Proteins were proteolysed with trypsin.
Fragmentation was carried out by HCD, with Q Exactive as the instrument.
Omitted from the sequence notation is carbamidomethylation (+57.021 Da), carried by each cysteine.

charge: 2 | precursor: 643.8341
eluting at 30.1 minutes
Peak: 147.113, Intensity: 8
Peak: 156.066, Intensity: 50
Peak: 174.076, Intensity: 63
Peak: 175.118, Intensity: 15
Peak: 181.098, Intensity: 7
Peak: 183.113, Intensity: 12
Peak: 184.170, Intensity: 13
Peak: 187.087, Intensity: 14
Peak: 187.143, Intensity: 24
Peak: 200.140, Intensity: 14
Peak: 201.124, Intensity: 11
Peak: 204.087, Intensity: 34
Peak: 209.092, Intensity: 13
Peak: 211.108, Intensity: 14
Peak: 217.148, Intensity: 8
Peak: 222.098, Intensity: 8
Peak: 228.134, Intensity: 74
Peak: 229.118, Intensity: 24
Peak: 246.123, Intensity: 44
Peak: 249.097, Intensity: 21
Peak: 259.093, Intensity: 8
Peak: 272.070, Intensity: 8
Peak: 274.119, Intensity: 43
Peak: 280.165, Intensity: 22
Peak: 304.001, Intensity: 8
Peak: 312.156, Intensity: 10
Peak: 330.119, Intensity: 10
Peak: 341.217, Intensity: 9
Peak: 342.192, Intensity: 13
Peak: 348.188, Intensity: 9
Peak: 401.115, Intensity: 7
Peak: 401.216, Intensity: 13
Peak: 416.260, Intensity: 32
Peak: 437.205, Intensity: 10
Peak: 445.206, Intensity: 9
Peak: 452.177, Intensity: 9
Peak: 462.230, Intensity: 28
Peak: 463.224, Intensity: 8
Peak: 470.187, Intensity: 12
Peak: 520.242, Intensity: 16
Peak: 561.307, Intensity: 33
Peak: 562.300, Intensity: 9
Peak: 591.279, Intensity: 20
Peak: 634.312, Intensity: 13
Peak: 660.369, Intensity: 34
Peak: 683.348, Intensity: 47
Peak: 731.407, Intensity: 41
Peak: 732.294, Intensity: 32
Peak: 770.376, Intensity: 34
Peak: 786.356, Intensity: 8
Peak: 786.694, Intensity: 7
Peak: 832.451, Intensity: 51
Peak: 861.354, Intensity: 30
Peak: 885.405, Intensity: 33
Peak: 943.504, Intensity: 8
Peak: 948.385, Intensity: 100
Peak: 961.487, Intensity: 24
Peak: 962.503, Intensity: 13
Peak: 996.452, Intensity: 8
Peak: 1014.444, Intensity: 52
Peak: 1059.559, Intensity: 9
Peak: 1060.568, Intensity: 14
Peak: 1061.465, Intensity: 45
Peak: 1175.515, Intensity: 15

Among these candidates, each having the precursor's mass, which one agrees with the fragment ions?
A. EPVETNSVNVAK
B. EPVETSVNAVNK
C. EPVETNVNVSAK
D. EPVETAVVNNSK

D (EPVETAVVNNSK). Matches (b and y ions) = 5 for A, 5 for B, 5 for C and 9 for D.

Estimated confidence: confident
Assigned peaks: y1 = 147.113 | b2-H2O = 209.092 | y3 = 348.188 | b4-H2O = 437.205 | y4-NH3 = 445.206 | y4 = 462.230 | y5 = 561.307 | y6 = 660.369 | y7 = 731.407 | y8 = 832.451 | y9 = 961.487 | y10 = 1060.568
Another precursor seems to contribute: INISEGNCPER, 2+, precursor 644.80. Ions: y1 = 175.118 | b2 = 228.134 | b3 = 341.217 | y3 = 401.216 | y7 = 861.354 | y8 = 948.385 | y9 = 1061.465 | y10 = 1175.515